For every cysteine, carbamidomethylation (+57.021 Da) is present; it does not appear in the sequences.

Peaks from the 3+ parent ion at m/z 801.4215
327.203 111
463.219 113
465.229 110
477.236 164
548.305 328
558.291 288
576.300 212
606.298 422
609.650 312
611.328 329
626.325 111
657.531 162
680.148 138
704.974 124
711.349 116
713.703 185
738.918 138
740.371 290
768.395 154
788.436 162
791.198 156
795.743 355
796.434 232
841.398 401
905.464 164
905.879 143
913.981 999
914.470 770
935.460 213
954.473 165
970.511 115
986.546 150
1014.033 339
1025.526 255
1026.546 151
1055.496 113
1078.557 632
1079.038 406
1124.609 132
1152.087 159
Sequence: VFESLPHENKPVALTSYQTNK (secure, 99%)
Formula: C108H168N28O34; Intensity explained: 60%; Backbone bonds with an ion: 11 of 20; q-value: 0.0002; Order not shown by the fragments: P6-K10, S16-K21
Identified fragments: 740.371: y6, 841.398: y7, 954.473: y8, 1025.526: y9, 1124.609: y10, 611.328: y11 2+, 913.981: y16 2+, 970.511: y17 2+, 1014.033: y18 2+, 1078.557: y19 2+, 1152.087: y20 2+, 768.395: y20 3+, 463.219: b4, 576.300: b5, 905.464: y16-NH3 2+, 558.291: b5-H2O, 548.305: a5, 795.743: p-NH3 3+, 477.236: internal FESL, 606.298: internal PHENK

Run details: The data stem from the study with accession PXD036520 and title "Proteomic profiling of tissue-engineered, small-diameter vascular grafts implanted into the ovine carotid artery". Species of origin: Ovis aries. The protease here was trypsin. Recorded on timsTOF Pro.